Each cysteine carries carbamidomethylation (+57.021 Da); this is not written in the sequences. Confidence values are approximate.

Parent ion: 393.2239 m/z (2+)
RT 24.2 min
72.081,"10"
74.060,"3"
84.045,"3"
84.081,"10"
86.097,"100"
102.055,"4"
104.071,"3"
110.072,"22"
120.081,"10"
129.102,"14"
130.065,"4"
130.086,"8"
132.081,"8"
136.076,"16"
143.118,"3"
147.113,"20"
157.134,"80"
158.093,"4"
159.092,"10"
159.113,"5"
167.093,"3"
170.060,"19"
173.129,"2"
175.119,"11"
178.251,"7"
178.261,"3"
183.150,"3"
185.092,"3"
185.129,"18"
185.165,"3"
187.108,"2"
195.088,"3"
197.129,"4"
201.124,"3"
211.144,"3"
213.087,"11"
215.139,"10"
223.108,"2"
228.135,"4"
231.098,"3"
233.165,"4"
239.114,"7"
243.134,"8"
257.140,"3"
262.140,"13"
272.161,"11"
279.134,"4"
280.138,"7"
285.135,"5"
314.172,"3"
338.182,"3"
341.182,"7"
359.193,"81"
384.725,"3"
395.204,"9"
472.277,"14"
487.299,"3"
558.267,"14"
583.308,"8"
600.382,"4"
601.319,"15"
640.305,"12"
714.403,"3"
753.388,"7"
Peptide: ALELPDK
Match confidence: near certain, 99%
Other possibilities: nothing close
Mods: none; Bond coverage: 6 of 6; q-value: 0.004; Precursor neutral mass: 784.433 Da; Order not shown by the fragments: none
Interpreted peaks:
y1+ 147.11
y2+ 262.14
y3+ 359.19
y4+ 472.28
y5+ 601.32
y6+ 714.40
b2+ 185.13
b3+ 314.17
y1-H2O+ 129.10
y1-NH3+ 130.09
y3-H2O+ 341.18
y5-H2O+ 583.31
a2+ 157.13
int(LP-CO) 183.15
int(PD-CO) 185.09
int(LP) 211.14
int(PD) 213.09
int(LE-CO) 215.14
int(LE) 243.13
imm E-H2O 84.05
imm K-NH3 84.08
imm L/I 86.10
imm E 102.06

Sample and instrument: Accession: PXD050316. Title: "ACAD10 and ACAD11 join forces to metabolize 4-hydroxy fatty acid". Taxonomy: Homo sapiens. Digestion: trypsin. Data were collected with HCD fragmentation on Orbitrap Fusion Lumos.